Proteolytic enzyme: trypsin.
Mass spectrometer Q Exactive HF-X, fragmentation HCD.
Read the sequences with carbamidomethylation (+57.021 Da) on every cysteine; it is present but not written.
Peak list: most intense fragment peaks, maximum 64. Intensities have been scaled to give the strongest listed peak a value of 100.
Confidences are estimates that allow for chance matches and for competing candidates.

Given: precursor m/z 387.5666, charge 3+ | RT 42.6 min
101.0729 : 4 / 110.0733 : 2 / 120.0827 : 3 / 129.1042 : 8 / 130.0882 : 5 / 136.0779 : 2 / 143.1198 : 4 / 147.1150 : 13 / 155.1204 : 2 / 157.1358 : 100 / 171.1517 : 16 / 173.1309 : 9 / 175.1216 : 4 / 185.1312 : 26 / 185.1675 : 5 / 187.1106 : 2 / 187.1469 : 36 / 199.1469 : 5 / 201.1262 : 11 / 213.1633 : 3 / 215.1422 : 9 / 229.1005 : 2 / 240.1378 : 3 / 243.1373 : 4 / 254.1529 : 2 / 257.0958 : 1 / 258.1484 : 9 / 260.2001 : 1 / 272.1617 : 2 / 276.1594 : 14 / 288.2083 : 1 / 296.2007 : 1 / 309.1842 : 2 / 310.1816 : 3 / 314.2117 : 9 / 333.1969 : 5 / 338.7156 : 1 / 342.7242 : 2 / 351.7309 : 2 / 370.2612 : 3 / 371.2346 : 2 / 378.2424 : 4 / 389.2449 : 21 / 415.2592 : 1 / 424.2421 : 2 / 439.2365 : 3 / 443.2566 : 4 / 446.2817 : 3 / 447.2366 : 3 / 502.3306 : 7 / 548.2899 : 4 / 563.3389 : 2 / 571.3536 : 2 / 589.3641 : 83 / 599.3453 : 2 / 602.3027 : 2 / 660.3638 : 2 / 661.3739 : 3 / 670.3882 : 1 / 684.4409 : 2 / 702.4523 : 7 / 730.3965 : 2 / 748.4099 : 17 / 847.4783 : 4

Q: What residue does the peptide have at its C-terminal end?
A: Residue: lysine (K).

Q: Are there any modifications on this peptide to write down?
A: Negative.

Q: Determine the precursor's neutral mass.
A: From (m/z − 1.00728) × 3 we get 1159.678 Da.

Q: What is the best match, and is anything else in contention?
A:
1. TLVVSLTHYK | 99%

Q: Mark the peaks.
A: {"187.1469": "a2", "748.4099": "y6", "147.1150": "y1", "215.1422": "b2", "314.2117": "b3", "129.1042": "y1-H2O", "130.0882": "y1-NH3", "548.2899": "y4", "847.4783": "y7", "661.3739": "y5", "447.2366": "y3", "310.1816": "y2", "439.2365": "int(SLTH)", "136.0779": "immonium Y", "110.0733": "immonium H", "730.3965": "y6-H2O", "424.2421": "y7^2+", "296.2007": "b3-H2O"}

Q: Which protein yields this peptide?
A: Uncharacterized protein (BTBSAS_80039, A0A1D2LHG5, Brochothrix thermosphacta), residues 65 to 74.

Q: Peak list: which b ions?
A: b2 and b3.

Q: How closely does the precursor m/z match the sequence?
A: The calculated m/z is 387.5606, so the error is +15.4 ppm.

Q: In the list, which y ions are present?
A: y1, y2, y3, y4, y5, y6 and y7.